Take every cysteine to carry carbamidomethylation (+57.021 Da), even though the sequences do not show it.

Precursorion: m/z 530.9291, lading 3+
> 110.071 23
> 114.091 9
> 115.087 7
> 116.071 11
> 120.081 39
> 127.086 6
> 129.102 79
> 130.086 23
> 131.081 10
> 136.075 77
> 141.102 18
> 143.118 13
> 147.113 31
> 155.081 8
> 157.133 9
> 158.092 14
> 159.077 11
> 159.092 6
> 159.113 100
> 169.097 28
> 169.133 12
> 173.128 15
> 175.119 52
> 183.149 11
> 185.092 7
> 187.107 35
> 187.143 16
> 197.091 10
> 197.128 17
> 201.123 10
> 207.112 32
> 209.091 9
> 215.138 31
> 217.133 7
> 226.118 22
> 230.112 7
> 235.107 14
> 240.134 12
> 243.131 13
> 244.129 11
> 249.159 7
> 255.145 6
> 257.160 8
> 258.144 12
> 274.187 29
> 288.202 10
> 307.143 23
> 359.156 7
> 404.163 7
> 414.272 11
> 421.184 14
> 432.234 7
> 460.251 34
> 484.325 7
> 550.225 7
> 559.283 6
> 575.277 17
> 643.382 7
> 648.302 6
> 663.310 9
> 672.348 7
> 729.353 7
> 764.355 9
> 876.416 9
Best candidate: VSAVDKDFGPN[Deamidated]GEVR
P(correct): 99%
Alternative assignments: n/a
PTMs: deamidation on N11
Precursor error: -1.9 ppm
Bonds covered: 8 of 14
Taxon: Homo sapiens
Residues the ladder does not order: V1-S2, V4-D7, G9-P10, G12-E13
Identified fragments:
| m/z | ion |
|---|---|
| 175.119 | y(1) |
| 274.187 | y(2) |
| 460.251 | y(4) |
| 575.277 | y(5) |
| 729.353 | y(7) |
| 876.416 | y(8) |
| 187.107 | b(2) |
| 258.144 | b(3) |
| 158.092 | y(1)-NH3 |
| 257.160 | y(2)-NH3 |
| 169.097 | b(2)-H2O |
| 240.134 | b(3)-H2O |
| 159.113 | a(2) |
| 359.156 | int DKD |
| 120.081 | imm F |

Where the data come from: Source organism: Homo sapiens. Sample conditions: material: urinary exosomes. Proteolysis: trypsin. The experiment used HCD for fragmentation.